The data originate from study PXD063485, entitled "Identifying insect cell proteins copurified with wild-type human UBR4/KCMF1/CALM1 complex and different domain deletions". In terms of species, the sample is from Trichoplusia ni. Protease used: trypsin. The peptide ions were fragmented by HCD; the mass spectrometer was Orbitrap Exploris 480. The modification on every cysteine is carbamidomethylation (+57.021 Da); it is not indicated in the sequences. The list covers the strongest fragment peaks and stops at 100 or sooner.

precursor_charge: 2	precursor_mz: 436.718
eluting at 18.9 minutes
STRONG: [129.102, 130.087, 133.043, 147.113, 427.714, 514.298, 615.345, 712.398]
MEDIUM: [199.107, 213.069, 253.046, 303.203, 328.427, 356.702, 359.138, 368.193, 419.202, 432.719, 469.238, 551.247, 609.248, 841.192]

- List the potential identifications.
  CPTPNGVK
Probability: 0.99

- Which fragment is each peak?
  129.102: y1-18
130.087: y1-17
133.043: a1
147.113: y1
199.107: internal-PT
303.203: y3
356.702: y7(2+)
359.138: b3
368.193: internal-PNGV
427.714: precursor-18(2+)
514.298: y5
609.248: b6-18
615.345: y6
712.398: y7

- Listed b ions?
  b3.